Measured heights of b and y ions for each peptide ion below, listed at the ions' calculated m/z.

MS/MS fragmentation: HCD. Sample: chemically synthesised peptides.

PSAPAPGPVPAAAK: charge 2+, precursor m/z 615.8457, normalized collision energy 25
147.113 / 10 (y1), 185.092 / 17 (b2),
218.150 / 7 (y2), 256.129 / 67 (b3),
353.182 / 7 (b4), 404.240 / 52 (y9 2+),
424.219 / 46 (b5), 439.758 / 8 (y10 2+),
457.277 / 23 (y5), 488.285 / 72 (y11 2+),
523.803 / 73 (y12 2+), 578.293 / 4 (b7),
653.398 / 9 (y7), 710.420 / 6 (y8),
774.414 / 14 (b9), 807.472 / 100 (y9),
878.509 / 11 (y10), 975.562 / 91 (y11),
1013.541 / 5 (b12), 1046.599 / 7 (y12),
1133.631 / 7 (y13)

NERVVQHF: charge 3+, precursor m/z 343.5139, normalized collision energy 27
166.086 / 36 (y1), 200.601 / 6 (b3 2+),
265.640 / 15 (y4 2+), 303.145 / 100 (y2),
393.224 / 44 (y6 2+), 400.194 / 17 (b3),
431.204 / 88 (y3), 457.746 / 51 (y7 2+),
499.262 / 10 (b4), 530.272 / 58 (y4),
629.341 / 19 (y5), 726.389 / 11 (b6)

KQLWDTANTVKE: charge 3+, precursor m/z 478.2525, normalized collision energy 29
148.060 / 52 (y1), 238.639 / 2 (y4 2+),
257.161 / 6 (b2), 276.155 / 79 (y2),
278.666 / 7 (b4 2+), 295.661 / 5 (y5 2+),
331.179 / 1 (y6 2+), 336.179 / 7 (b5 2+),
370.245 / 35 (b3), 375.224 / 31 (y3),
381.703 / 4 (y7 2+), 386.703 / 19 (b6 2+),
422.222 / 1 (b7 2+), 476.271 / 35 (y4),
479.243 / 2 (b8 2+), 529.767 / 3 (b9 2+),
556.324 / 21 (b4), 590.314 / 100 (y5),
643.349 / 18 (b11 2+), 661.352 / 30 (y6),
671.351 / 60 (b5), 762.399 / 12 (y7),
772.399 / 40 (b6), 843.436 / 14 (b7),
877.426 / 5 (y8), 957.479 / 4 (b8),
1157.595 / 2 (b10)

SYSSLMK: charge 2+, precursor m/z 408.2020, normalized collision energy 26
147.113 / 13 (y1), 251.103 / 16 (b2),
278.153 / 18 (y2), 338.135 / 1 (b3),
364.686 / 1 (y6 2+), 391.237 / 6 (y3),
478.269 / 10 (y4), 565.301 / 100 (y5),
728.365 / 10 (y6)

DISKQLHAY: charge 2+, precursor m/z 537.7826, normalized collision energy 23
182.081 / 21 (y1), 229.118 / 21 (b2),
253.118 / 25 (y2), 316.150 / 4 (b3),
380.211 / 3 (y6 2+), 390.177 / 15 (y3),
411.727 / 59 (b7 2+), 423.727 / 43 (y7 2+),
447.246 / 100 (b8 2+), 480.269 / 24 (y8 2+),
503.261 / 7 (y4), 572.304 / 3 (b5),
631.320 / 12 (y5), 685.388 / 9 (b6),
759.415 / 8 (y6), 822.447 / 21 (b7),
846.447 / 41 (y7)

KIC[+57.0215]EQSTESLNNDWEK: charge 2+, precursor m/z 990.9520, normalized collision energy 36
147.113 / 44 (y1), 242.186 / 25 (b2),
276.155 / 46 (y2), 402.217 / 20 (b3),
462.235 / 100 (y3), 531.260 / 24 (b4),
577.262 / 60 (y4), 659.318 / 9 (b5),
691.305 / 59 (y5), 746.350 / 20 (b6),
805.348 / 74 (y6), 847.398 / 8 (b7),
918.432 / 42 (y7), 976.440 / 33 (b8),
1005.464 / 80 (y8), 1063.472 / 32 (b9),
1134.506 / 33 (y9), 1176.557 / 26 (b10),
1235.554 / 34 (y10), 1322.586 / 33 (y11),
1519.669 / 8 (b13)

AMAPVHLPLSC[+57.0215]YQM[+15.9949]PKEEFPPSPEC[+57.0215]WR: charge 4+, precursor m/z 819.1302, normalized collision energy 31
175.119 / 18 (y1), 203.085 / 12 (b2),
274.122 / 4 (b3), 374.166 / 21 (y5 2+),
466.208 / 15 (y7 2+), 470.243 / 5 (b5),
514.735 / 100 (y8 2+), 521.229 / 6 (y3),
607.302 / 8 (b6), 650.271 / 8 (y4),
720.386 / 27 (b7), 747.324 / 50 (y5),
814.055 / 6 (b21 3+), 834.356 / 19 (y6),
931.409 / 72 (y7), 985.470 / 6 (b17 2+),
1028.462 / 18 (y8), 1049.992 / 20 (b18 2+),
1123.526 / 22 (b19 2+), 1277.564 / 6 (y20 2+),
1615.743 / 10 (b14)

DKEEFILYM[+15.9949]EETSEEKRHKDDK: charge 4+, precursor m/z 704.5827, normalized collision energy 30
147.113 / 32 (y1), 244.129 / 12 (b2),
262.140 / 22 (y2), 373.172 / 7 (b3),
377.167 / 8 (y3), 502.214 / 13 (b4),
528.283 / 7 (y8 2+), 636.321 / 27 (y10 2+),
642.321 / 18 (y5), 647.627 / 19 (y15 3+),
649.283 / 32 (b5), 685.321 / 14 (y16 3+),
686.844 / 39 (y11 2+), 751.366 / 29 (y12 2+),
762.367 / 58 (b6), 815.887 / 100 (y13 2+),
816.361 / 51 (b13 2+), 875.451 / 41 (b7),
880.882 / 13 (b14 2+), 889.405 / 75 (y14 2+),
890.406 / 20 (b21 3+), 970.936 / 53 (y15 2+),
1027.478 / 17 (y16 2+)

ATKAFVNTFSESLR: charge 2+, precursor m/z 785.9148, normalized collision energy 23
173.092 / 3 (b2), 175.119 / 10 (y1),
288.203 / 5 (y2), 301.187 / 24 (b3),
372.224 / 53 (b4), 375.235 / 11 (y3),
504.278 / 5 (y4), 519.293 / 40 (b5),
591.310 / 17 (y5), 618.361 / 38 (b6),
699.872 / 100 (y12 2+), 732.404 / 4 (b7),
738.378 / 22 (y6), 750.396 / 17 (y13 2+),
833.452 / 5 (b8), 839.426 / 21 (y7),
953.469 / 79 (y8), 980.520 / 5 (b9),
1052.537 / 69 (y9), 1196.595 / 5 (b11),
1199.605 / 85 (y10), 1270.643 / 63 (y11),
1283.627 / 3 (b12)

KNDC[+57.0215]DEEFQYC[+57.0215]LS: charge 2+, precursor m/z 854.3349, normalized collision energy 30
219.134 / 30 (y2), 358.172 / 8 (b3),
379.165 / 39 (y3), 518.203 / 7 (b4),
519.695 / 19 (b8 2+), 542.228 / 16 (y4),
583.725 / 25 (b9 2+), 633.230 / 16 (b5),
665.256 / 22 (b10 2+), 762.272 / 21 (b6),
891.315 / 100 (b7), 1038.383 / 55 (b8),
1166.442 / 99 (b9), 1329.505 / 29 (b10),
1489.536 / 11 (b11)

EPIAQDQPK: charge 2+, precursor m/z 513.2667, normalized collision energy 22
147.113 / 4 (y1), 227.103 / 3 (b2),
244.166 / 70 (y2), 308.158 / 2 (y5 2+),
340.187 / 2 (b3), 343.677 / 12 (y6 2+),
372.224 / 15 (y3), 400.219 / 60 (y7 2+),
448.745 / 12 (y8 2+), 487.251 / 100 (y4),
539.282 / 1 (b5), 615.310 / 75 (y5),
654.309 / 2 (b6), 686.347 / 100 (y6),
799.431 / 21 (y7), 896.484 / 1 (y8)